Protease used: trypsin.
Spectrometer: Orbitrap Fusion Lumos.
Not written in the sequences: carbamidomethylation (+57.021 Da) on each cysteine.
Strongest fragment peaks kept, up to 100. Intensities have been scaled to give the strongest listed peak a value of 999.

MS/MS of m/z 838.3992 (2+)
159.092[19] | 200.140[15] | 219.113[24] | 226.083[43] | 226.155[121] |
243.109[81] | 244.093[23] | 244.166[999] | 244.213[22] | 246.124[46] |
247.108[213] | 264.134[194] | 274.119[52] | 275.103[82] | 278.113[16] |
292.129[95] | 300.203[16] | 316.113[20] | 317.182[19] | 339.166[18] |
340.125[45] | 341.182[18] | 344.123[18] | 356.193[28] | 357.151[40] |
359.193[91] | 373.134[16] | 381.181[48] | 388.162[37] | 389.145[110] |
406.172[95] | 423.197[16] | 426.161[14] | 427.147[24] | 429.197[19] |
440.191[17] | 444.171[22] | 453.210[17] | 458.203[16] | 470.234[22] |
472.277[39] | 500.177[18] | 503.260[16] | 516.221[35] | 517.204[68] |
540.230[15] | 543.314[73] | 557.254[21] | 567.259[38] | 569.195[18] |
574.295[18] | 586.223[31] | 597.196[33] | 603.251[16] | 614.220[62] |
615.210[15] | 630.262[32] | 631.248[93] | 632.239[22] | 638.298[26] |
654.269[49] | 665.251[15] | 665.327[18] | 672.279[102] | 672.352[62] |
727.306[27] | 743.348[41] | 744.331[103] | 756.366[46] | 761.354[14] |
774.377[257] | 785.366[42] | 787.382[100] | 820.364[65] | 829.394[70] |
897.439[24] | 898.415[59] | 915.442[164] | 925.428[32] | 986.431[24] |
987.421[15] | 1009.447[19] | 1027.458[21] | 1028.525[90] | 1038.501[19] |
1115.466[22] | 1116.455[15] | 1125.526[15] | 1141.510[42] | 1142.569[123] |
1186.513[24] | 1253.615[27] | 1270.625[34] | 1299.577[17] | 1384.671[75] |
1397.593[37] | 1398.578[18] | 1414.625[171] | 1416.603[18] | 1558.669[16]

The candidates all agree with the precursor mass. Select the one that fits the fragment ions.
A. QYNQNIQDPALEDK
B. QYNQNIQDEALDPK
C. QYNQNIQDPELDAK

Candidate B: QYNQNIQDEALDPK. Matched b and y ions by option: 11 for A, 15 for B and 11 for C.

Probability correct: 99%
What each peak is:
- 226.155: y2-H2O
- 243.109: int(NQ)
- 244.093: int(QD)
- 244.166: y2
- 264.134: a2
- 274.119: b2-H2O
- 275.103: b2-NH3
- 278.113: int(YN)
- 292.129: b2
- 316.113: int(DEA)
- 341.182: y3-H2O
- 356.193: int(QNI)
- 357.151: int(NQN)
- 359.193: y3
- 373.134: int(QDE)
- 388.162: b3-H2O
- 389.145: b3-NH3
- 406.172: b3
- 429.197: int(DEAL)
- 444.171: int(QDEA)
- 470.234: int(NQNI)
- 472.277: y4
- 516.221: b4-H2O
- 517.204: b4-NH3
- 543.314: y5
- 630.262: b5-H2O
- 631.248: b5-NH3
- 672.352: y6
- 743.348: b6-H2O
- 744.331: b6-NH3
- 761.354: b6
- 774.377: y13++
- 787.382: y7
- 829.394: prec-H2O++
- 897.439: y8-H2O
- 898.415: y8-NH3
- 915.442: y8
- 986.431: b8-H2O
- 987.421: b8-NH3
- 1028.525: y9
- 1115.466: b9-H2O
- 1116.455: b9-NH3
- 1142.569: y10
- 1186.513: b10-H2O
- 1270.625: y11
- 1384.671: y12
- 1414.625: b12-H2O